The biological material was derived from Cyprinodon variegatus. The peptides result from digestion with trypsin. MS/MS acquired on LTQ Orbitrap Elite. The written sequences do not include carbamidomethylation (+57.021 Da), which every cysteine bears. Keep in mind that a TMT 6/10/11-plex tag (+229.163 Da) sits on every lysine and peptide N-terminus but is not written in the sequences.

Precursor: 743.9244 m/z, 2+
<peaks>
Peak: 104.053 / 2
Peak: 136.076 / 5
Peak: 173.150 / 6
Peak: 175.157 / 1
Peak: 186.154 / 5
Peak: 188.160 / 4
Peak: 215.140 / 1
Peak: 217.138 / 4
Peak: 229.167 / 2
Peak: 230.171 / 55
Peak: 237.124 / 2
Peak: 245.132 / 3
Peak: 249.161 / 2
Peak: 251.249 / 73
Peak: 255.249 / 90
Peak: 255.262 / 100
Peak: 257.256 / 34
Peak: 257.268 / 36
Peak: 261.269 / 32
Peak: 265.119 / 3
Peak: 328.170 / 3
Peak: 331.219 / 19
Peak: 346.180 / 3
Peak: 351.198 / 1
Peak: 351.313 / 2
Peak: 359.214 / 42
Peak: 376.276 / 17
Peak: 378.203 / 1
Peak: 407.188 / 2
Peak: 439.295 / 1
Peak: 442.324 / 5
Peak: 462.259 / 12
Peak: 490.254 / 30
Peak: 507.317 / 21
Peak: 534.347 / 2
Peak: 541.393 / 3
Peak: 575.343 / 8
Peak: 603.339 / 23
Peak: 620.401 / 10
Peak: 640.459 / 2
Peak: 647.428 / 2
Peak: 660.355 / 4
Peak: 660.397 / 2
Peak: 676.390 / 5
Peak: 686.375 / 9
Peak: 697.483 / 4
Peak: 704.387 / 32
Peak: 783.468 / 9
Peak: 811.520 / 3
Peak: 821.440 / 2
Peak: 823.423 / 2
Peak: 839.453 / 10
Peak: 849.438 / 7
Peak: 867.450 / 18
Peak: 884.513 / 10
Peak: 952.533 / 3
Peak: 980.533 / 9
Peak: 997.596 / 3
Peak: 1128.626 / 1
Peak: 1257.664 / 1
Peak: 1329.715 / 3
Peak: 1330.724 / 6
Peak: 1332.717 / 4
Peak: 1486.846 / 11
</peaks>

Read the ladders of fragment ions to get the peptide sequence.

At charge 2+, a precursor m/z of 743.9244 gives a neutral mass of 1485.834 Da.

y series, read from the C-terminus, beginning at water plus a proton (19.018):
y1 376.276: +357.258 = K(+229.16)
y2 507.317: +131.041 = M
y3 620.401: +113.084 = L/I
y4 783.468: +163.067 = Y
y5 884.513: +101.045 = T
y6 997.596: +113.083 = L/I
From the last y ion to the intact peptide (MH+): 489.25 = a gap, perhaps E + M, after taking off the terminal +229.16

Here is the b series, read from the N-terminus and starting from a proton (1.007):
b1 359.214: +358.207 = E with the terminal +229.16
b2 490.254: +131.040 = M
b3 603.339: +113.085 = L/I
b4 704.387: +101.048 = T
b5 867.450: +163.063 = Y
b6 980.533: +113.083 = L/I
What is left from the last b ion to MH+ less water: 488.30 = a gap, perhaps K(+229.16) + M

EMLTYIMK matches; calculated mass 1485.834 Da. The mass differences alone cannot distinguish L from I.

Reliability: near certain, 99%
Matched peaks: 104.053 imm(M), 136.076 imm(Y), 230.171 intact tag, 328.170 int(MLT-H2O), 331.219 a1, 346.180 int(MLT), 359.214 b1, 376.276 y1, 378.203 int(LTY), 462.259 a2, 490.254 b2, 507.317 y2, 575.343 a3, 603.339 b3, 620.401 y3, 676.390 a4, 686.375 b4-H2O, 704.387 b4, 783.468 y4, 839.453 a5, 849.438 b5-H2O, 867.450 b5, 884.513 y5, 952.533 a6, 980.533 b6, 997.596 y6, 1486.846 parent